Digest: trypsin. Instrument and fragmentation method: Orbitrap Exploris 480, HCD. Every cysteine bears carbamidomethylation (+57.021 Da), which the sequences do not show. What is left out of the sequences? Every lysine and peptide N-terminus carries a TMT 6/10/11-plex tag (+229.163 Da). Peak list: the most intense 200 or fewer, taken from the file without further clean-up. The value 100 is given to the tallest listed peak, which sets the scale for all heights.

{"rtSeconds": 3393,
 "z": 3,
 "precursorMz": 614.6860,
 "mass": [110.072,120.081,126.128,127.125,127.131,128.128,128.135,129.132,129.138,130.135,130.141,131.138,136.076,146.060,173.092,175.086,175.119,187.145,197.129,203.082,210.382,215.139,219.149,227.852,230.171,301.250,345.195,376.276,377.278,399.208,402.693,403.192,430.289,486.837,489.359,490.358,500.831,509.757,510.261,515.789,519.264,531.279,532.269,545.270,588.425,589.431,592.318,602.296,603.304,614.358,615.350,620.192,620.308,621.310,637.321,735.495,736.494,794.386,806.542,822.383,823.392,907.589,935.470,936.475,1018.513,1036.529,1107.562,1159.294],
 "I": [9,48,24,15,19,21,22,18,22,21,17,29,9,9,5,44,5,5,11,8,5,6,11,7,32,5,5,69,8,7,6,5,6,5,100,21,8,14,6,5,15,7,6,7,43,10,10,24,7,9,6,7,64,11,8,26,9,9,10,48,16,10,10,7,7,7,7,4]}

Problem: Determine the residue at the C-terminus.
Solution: Residue: lysine (K).

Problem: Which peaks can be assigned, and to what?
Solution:
y1 +K 376.276
y2 +L 489.359
y3 +V 588.425
y4 +F 735.495
y5 +A 806.542
y6 +T 907.589
b1 +D 345.195
b3 +SS 519.264
b4 +T 620.308
b5 +W(+15.99) 822.383
b6 +L 935.470
b7 +T 1036.529
b8 +A 1107.562
b4-H2O 602.296
b7-H2O 1018.513
a4 592.318
a5 794.386
internal-TA 173.092
internal-LT-CO 187.145
internal-LT-H2O 197.129
internal-LT 215.139
immonium F 120.081
cleaved tag 230.171
reporter 126.128
reporter 127.125
reporter 127.131
reporter 128.128
reporter 128.135
reporter 129.132
reporter 129.138
reporter 130.135
reporter 130.141
reporter 131.138
y1 M+1 377.278
y2 M+1 490.358
y3 M+1 589.431
b4-H2O M+1 603.304
b4 M+1 621.310
y4 M+1 736.494
b5 M+1 823.392
b6 M+1 936.475

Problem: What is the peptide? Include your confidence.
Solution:
#1 DSSTW(+15.99)LTAFVLK [high]

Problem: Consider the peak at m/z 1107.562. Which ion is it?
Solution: Ion b8 is the peak at m/z 1107.562: the first 8 residues (DSSTWLTA), charge 1+.

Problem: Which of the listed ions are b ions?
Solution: b1, b3, b4, b5, b6, b7 and b8.

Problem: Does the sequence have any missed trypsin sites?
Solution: Zero missed sites.